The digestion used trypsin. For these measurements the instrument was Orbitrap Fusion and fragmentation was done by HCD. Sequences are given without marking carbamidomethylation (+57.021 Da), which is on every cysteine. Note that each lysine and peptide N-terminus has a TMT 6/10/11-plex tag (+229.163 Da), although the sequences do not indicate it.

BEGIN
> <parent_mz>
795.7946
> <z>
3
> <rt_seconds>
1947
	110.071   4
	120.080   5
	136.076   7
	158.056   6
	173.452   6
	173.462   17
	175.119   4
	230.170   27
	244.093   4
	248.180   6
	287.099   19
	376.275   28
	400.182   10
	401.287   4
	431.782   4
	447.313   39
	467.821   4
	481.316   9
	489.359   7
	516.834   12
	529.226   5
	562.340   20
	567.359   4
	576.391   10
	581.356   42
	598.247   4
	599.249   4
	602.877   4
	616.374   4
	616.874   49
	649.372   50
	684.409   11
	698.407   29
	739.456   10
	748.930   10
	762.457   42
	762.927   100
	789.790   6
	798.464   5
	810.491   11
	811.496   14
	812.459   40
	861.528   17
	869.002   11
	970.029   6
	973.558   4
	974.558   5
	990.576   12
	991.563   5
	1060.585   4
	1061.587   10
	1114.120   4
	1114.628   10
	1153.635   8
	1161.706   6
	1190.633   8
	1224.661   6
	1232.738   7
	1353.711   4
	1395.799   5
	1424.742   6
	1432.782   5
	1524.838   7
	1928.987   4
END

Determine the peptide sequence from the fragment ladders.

The precursor's neutral mass is 2384.362 Da, given m/z 795.7946 and charge 3+.

The y series goes from the C-terminus, and its starting value is water plus a proton (19.018):
y1 376.275: +357.257 = K(+229.16)
y2 447.313: +71.038 = A
y3 562.340: +115.027 = D
y4 649.372: +87.032 = S
y5 762.457: +113.085 = L/I
y6 861.528: +99.071 = V
y7 990.576: +129.048 = E
y8 1153.635: +163.059 = Y
y9 1224.661: +71.026 = A
y10 1353.711: +129.050 = E
y11 1424.742: +71.031 = A
Final y -> MH+: 960.63 = a gap of unknown composition

b fragments, read from the N-terminus, starting with one proton (1.007):
b 1161.706: +1160.699 = a gap of unknown composition
b 1232.738: +71.032 = A
b 1395.799: +163.061 = Y
b 1524.838: +129.039 = E

From these steps alone: (960.63 Da)AEAYEVLSDAK. L stands for leucine or isoleucine, which have the same mass.

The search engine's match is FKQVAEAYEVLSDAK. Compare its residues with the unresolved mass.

960.63 = (+229.16)-FK(+229.16)QV (calculated 960.616)
Peptide mass: 2384.356 Da (calculated).

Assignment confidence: secure
Marked peaks: 120.08 F immonium, 136.08 Y immonium, 230.17 whole tag, 376.28 y1+, 431.78 b3++, 447.31 y2+, 481.32 b4++, 516.83 b5++, 562.34 y3+, 581.36 b6++, 616.87 b7++, 649.37 y4+, 698.41 b8++, 762.46 y5+, 762.93 b9++, 789.79 prec-H2O+++, 812.46 b10++, 861.53 y6+, 869.00 b11++, 970.03 b13++, 990.58 y7+, 1153.64 y8+, 1161.71 b6+, 1224.66 y9+, 1232.74 b7+, 1353.71 y10+, 1395.80 b8+, 1424.74 y11+, 1524.84 b9+